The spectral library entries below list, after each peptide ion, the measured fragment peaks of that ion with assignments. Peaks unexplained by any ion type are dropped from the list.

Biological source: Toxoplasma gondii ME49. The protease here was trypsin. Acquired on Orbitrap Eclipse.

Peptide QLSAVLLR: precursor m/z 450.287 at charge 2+
84.0440 14 imm(Q-NH3)
86.0961 64 imm(L/I)
158.0922 10 y1-NH3
175.1188 60 y1
214.1548 16 a2
224.1396 13 b2-H2O
271.1767 22 y2-NH3
288.2032 20 y2
384.2600 10 y3-NH3
401.2872 51 y3
441.2820 26 p-H2O++
500.3563 30 y4
571.3937 25 y5
658.4254 100 y6
771.5090 8 y7
Reliability: 99%

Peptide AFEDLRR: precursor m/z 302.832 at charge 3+
84.0443 7 imm(E-H2O)
86.0964 21 imm(L/I)
102.0549 5 imm(E)
112.0867 7 imm(R-NH3)
120.0808 100 imm(F)
157.1087 2 y1-H2O
158.0923 5 y1-NH3
175.1190 27 y1
191.1179 9 a2
214.1426 4 y3-NH3++
222.6557 33 y3++
280.1693 6 y4++
314.1936 6 y2-NH3
335.6852 2 y5-H2O++
344.6902 5 y5++
418.2246 5 y6++
427.2772 6 y3-NH3
542.3030 5 y4-NH3
671.3458 3 y5-NH3
Reliability: 99%

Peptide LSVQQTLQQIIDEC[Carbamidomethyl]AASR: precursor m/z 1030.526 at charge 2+
175.1190 24 y1
201.1233 13 b2
228.1344 20 int. VQ
257.1244 21 int. QQ
282.1823 17 b3-H2O
315.1662 13 int. SVQ
428.2535 15 b4
564.2568 26 y5
693.3013 72 y6
808.3292 61 y7
871.9253 14 y15-H2O++
921.4114 79 y8
1026.5657 12 b9
1034.4963 79 y9
1145.5223 18 y10-NH3
1162.5535 76 y10
1272.6018 17 y11-H2O
1273.5891 30 y11-NH3
1290.6173 100 y11
1403.6996 74 y12
1487.7217 13 y13-NH3
1504.7454 90 y13
1615.7714 17 y14-NH3
1632.8064 43 y14
Reliability: 99%